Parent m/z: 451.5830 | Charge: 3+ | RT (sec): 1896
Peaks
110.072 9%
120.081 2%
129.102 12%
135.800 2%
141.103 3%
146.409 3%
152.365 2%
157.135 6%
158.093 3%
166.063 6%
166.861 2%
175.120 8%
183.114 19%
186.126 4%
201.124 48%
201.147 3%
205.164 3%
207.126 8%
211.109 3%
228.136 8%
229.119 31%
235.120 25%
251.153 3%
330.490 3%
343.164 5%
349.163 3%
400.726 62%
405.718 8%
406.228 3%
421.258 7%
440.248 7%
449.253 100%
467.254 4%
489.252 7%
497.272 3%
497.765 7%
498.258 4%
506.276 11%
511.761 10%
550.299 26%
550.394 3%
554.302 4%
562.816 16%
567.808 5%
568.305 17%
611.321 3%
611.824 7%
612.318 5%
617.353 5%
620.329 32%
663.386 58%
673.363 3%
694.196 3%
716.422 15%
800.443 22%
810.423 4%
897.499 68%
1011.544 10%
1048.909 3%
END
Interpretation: LDLNPHLEVFR
Conf.: 0.99
PTMs: none; Formula: C62H97N17O17; Error: +1.7 ppm; Share of listed intensity explained: 78%; Bond coverage: 9 of 10; Protein: Chaperone protein HtpG (htpG, A0A4P6HHB8); Protein positions: 440-450; Precursor neutral mass: 1351.727 Da; Cleavage: one end was not made by the enzyme
Marked peaks:
* 175.120 = y1 +R
* 421.258 = y3 +VF
* 550.299 = y4 +E
* 663.386 = y5 +L
* 800.443 = y6 +H
* 400.726 = y6^2
* 897.499 = y7 +P
* 449.253 = y7^2
* 1011.544 = y8 +N
* 506.276 = y8^2
* 562.816 = y9^2 +L
* 620.329 = y10^2 +D
* 229.119 = b2 +LD
* 158.093 = y1-NH3
* 440.248 = y7-H2O^2
* 497.272 = y8-H2O^2
* 497.765 = y8-NH3^2
* 554.302 = y9-NH3^2
* 611.321 = y10-H2O^2
* 611.824 = y10-NH3^2
* 211.109 = b2-H2O
* 201.124 = a2
* 207.126 = internal PH-CO
* 228.136 = internal LN
* 235.120 = internal PH
* 251.153 = internal HL
* 343.164 = internal DLN
* 349.163 = internal NPH
* 110.072 = imm. H
* 120.081 = imm. F

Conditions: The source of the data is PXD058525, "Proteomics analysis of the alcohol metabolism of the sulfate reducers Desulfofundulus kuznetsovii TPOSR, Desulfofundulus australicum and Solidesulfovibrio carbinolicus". Conditions of this sample: material: cells; genotype: wild type; treatment: electron donor: methanol; dose: 20 mM; medium: sulfate basal medium with cobalt and vitamin B12; time: mid-exponential phase. Digested with trypsin. Acquired on Orbitrap Exploris 480 with HCD.